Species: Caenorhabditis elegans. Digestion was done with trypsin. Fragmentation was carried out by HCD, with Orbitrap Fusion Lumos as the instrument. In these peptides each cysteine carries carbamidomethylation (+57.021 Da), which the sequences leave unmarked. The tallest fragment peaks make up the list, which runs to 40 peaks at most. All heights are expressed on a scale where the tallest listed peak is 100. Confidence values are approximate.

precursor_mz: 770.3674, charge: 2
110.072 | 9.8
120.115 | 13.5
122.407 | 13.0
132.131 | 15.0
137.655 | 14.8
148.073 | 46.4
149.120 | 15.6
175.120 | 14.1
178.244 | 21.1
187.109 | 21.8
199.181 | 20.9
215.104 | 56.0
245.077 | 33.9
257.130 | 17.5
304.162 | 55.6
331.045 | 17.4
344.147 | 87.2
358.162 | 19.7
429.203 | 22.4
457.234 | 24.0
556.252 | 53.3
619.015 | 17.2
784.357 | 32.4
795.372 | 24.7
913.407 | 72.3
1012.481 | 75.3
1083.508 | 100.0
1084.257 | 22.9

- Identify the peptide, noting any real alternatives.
  VDEIAVELDHDER (confident)

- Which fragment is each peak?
  110.072 (Imm-H) | 175.120 (y1) | 187.109 (a2) | 215.104 (b2) | 245.077 (int(DE)) | 304.162 (y2) | 344.147 (b3) | 358.162 (int(DEI)) | 429.203 (int(DEIA)) | 457.234 (b4) | 556.252 (y4) | 784.357 (y6) | 913.407 (y7) | 1012.481 (y8) | 1083.508 (y9)

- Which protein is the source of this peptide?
  Multifunctional protein pyr-1 (pyr-1, Q18990), residues 2159 to 2171.

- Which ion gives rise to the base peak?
  That peak, m/z 1083.508, is y9: the last 9 residues (AVELDHDER), charge 1+.

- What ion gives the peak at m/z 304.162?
  For m/z 304.162, the assignment is y2: the last 2 residues (ER), charge 1+.